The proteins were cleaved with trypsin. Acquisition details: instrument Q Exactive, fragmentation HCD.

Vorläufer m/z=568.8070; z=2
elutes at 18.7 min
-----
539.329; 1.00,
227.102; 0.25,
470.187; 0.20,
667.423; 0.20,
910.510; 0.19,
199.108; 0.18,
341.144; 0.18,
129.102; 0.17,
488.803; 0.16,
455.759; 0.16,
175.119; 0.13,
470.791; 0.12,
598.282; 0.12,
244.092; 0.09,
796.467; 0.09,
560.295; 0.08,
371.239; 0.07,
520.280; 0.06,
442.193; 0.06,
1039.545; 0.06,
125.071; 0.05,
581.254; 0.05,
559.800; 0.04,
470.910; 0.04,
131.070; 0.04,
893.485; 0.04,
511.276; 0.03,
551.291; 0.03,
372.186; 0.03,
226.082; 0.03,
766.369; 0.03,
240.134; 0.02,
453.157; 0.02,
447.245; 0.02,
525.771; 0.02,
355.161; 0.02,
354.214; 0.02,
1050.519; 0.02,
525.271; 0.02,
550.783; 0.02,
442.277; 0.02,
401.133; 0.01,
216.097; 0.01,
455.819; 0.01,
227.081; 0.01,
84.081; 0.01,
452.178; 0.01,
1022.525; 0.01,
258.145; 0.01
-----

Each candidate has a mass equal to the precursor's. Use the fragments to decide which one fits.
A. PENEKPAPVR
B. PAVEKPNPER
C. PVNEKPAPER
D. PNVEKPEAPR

A, that is, PENEKPAPVR. Tally of matched b and y ions: 15 for A, 3 for B, 3 for C and 3 for D.

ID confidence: 0.99
Fragment assignments: imm K-NH3 84.081 | y(1) 175.119 | a(2) 199.108 | internal EN-CO 216.097 | internal EN-H2O 226.082 | b(2) 227.102 | internal EK-H2O 240.134 | internal EN 244.092 | internal EK 258.145 | b(3) 341.144 | y(3)-NH3 354.214 | y(3) 371.239 | internal NEK 372.186 | a(4) 442.193 | y(4) 442.277 | y(8)-NH3++ 447.245 | b(4)-H2O 452.178 | b(4)-NH3 453.157 | y(8)++ 455.759 | b(4) 470.187 | y(9)-H2O++ 511.276 | y(9)++ 520.280 | y(5) 539.329 | p-H2O++ 559.800 | p-NH3++ 560.295 | b(5)-NH3 581.254 | b(5) 598.282 | y(6) 667.423 | b(7) 766.369 | y(7) 796.467 | y(8)-NH3 893.485 | y(8) 910.510 | y(9)-NH3 1022.525 | y(9) 1039.545